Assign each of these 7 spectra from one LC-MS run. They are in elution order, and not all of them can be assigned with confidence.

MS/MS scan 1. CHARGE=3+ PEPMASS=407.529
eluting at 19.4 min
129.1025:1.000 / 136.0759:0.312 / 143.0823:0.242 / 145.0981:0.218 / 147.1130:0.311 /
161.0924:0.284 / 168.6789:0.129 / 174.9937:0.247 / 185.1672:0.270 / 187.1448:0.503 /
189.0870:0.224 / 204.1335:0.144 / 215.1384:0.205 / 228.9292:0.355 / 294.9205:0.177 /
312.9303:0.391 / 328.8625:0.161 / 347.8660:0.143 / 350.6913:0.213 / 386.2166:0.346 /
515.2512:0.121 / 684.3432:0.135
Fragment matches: -
Putative IDs: no reliable match

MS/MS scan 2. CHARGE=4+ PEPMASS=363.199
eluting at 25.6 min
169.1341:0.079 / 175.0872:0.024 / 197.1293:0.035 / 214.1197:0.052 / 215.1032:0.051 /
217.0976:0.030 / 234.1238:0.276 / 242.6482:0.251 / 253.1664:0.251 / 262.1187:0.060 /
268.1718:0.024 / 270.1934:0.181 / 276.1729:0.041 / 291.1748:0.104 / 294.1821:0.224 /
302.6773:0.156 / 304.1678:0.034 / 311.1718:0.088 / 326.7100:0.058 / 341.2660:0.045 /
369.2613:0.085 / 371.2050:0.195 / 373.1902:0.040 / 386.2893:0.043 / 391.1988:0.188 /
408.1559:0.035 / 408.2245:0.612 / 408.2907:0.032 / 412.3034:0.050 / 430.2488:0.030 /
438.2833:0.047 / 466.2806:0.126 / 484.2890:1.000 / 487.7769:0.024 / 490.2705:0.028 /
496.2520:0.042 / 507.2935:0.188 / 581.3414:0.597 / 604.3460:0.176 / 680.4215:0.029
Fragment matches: -
Putative IDs: no peptide assigned
Seems to contain ions of: LRVDPVNFK, 3+, precursor 363.21. Ions: b2 270.1934, y2 294.1821, b3 369.2613, y3 408.2245, b4 484.2890, y4 507.2935, b5 581.3414, y5 604.3460

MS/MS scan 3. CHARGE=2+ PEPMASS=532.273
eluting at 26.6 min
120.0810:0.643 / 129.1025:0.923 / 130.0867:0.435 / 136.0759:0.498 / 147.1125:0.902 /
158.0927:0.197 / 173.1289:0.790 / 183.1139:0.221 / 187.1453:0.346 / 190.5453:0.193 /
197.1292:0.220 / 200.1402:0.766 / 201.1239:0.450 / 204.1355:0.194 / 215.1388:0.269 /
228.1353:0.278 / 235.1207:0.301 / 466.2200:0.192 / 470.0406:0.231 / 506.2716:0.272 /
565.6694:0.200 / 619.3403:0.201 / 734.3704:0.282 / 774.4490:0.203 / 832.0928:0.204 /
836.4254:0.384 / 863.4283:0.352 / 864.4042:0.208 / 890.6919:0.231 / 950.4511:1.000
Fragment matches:
| m/z | ion |
|---|---|
| 147.1125 | y1 |
| 506.2716 | y4 |
| 619.3403 | y5 |
| 734.3704 | y6 |
| 863.4283 | y7 |
| 950.4511 | y8 |
| 201.1239 | b2 |
| 129.1025 | y1-H2O |
| 130.0867 | y1-NH3 |
| 183.1139 | b2-H2O |
| 173.1289 | a2 |
Putative IDs:
* LSEDIDMIK (99%)

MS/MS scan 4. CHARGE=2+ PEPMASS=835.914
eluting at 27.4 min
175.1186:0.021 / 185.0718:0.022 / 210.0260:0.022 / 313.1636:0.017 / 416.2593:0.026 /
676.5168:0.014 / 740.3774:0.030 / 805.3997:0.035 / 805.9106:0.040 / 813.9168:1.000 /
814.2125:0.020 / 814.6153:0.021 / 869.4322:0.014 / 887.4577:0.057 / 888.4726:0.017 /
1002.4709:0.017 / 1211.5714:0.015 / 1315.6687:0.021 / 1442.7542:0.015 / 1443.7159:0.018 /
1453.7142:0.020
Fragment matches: -
Putative IDs: unknown

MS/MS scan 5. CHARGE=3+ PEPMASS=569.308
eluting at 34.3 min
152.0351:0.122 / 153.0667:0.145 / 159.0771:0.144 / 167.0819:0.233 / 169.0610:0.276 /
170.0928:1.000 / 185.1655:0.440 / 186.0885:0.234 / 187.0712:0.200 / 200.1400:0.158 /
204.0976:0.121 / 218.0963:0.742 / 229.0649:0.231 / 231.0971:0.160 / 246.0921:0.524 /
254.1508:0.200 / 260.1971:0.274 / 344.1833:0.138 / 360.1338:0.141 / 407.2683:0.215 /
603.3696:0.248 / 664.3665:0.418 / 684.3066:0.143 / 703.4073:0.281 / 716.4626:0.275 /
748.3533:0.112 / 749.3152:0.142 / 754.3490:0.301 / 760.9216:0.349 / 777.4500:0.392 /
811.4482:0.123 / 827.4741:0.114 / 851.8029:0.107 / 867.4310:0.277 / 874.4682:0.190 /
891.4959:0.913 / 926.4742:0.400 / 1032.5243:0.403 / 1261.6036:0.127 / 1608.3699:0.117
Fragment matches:
| m/z | ion |
|---|---|
| 260.1971 | y2 |
| 603.3696 | y5 |
| 716.4626 | y6 |
| 703.4073 | y11++ |
| 760.9216 | y12++ |
| 186.0885 | b2 |
| 749.3152 | b6 |
| 827.4741 | y7-NH3 |
| 169.0610 | b2-NH3 |
Putative IDs:
* GQDYRELQLTELLK (85%)
Probable second peptide in the scan: NMNIEQFLK, 2+, precursor 568.79. Ions: b2 246.0921, b3 360.1338, y3 407.2683, y5 664.3665, y6 777.4500, y7 891.4959

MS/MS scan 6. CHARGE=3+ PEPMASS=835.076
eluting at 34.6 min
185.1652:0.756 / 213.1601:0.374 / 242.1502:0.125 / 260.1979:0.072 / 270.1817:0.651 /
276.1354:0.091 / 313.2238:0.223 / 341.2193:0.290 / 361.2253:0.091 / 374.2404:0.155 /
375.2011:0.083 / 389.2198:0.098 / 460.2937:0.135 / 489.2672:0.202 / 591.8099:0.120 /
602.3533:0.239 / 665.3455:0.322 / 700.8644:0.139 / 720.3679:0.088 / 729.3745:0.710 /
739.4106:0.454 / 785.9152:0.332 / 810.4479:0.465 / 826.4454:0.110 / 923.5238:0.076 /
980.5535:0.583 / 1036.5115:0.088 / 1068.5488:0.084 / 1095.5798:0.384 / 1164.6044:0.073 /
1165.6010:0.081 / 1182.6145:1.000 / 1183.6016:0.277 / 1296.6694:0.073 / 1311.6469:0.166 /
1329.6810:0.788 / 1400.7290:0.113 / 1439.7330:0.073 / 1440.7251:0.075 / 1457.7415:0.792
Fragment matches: -
Putative IDs: none found

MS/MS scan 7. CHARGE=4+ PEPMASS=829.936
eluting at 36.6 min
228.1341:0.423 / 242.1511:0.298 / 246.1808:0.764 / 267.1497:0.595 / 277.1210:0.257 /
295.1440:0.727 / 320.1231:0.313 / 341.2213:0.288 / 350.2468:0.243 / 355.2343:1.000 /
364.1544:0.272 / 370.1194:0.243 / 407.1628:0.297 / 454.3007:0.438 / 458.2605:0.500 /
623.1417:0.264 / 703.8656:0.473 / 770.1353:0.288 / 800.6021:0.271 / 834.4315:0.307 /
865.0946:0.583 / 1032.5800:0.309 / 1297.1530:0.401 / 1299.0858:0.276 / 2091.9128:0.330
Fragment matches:
| m/z | ion |
|---|---|
| 246.1808 | y2 |
| 458.2605 | y4 |
| 1032.5800 | y9 |
| 703.8656 | y12++ |
| 355.2343 | b3 |
| 454.3007 | b4 |
Putative IDs:
* IIQVLGTPTEDQLKEMNPNYADIKFPDVK (60%)

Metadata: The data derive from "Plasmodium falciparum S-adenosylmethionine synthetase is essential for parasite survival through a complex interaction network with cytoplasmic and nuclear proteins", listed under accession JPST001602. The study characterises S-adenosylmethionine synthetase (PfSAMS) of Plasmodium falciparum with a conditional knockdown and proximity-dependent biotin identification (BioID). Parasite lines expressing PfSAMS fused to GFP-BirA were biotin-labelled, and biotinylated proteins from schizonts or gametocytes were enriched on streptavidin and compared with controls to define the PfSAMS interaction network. Biotin labelling (50 µM); streptavidin bead enrichment; SP3 tryptic digestion; nanoLC on HSS-T3 C18 with a 40-min gradient; Orbitrap Exploris 480 positive-mode DDA Top10; label-free quantification in MaxQuant; three technical replicates. The sample: organism: Plasmodium falciparum; strain: NF54; extract: streptavidin pull-down of biotinylated proteins; method: nanoLC-MS/MS Orbitrap Exploris 480 DDA positive mode. Proteins were digested with trypsin. Fragmented using HCD.